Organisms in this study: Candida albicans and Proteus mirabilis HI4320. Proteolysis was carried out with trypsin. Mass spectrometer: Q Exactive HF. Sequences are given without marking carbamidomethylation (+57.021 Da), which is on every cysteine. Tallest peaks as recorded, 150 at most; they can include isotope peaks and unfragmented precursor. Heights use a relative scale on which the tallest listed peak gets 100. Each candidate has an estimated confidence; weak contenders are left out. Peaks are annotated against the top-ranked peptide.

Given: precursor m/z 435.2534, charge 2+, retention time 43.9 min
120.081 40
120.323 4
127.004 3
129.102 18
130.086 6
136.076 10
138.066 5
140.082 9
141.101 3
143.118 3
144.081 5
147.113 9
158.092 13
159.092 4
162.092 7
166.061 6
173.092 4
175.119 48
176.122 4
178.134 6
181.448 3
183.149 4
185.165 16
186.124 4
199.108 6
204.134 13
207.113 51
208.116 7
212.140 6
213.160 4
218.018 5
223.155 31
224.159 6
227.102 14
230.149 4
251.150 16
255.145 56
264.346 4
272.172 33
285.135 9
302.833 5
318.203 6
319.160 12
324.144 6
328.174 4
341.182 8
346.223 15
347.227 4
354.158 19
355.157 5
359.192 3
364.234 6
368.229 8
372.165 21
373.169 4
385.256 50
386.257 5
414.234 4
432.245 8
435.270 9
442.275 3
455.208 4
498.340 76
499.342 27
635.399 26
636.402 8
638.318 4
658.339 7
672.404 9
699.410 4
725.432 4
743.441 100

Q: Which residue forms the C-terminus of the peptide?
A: Arginine (R)

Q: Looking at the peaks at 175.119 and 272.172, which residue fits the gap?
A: With a residue mass of 97.053, proline (P) matches the gap of 97.053.

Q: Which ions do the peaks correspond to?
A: 120.081 [immonium F], 158.092 [y1-NH3], 175.119 [y1], 176.122 [y1 iso1], 207.113 [a2], 208.116 [a2 iso1], 223.155 [internal HI-CO], 224.159 [internal HI-CO iso1], 251.150 [internal HI], 255.145 [y2-NH3], 272.172 [y2], 285.135 [internal FH], 318.203 [y5²⁺], 354.158 [b3-H2O], 364.234 [internal HIL], 368.229 [y3-NH3], 372.165 [b3], 373.169 [b3 iso1], 385.256 [y3], 386.257 [y3 iso1], 498.340 [y4], 499.342 [y4 iso1], 635.399 [y5], 636.402 [y5 iso1]

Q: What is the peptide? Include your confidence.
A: SFHILPR (prob. 98%)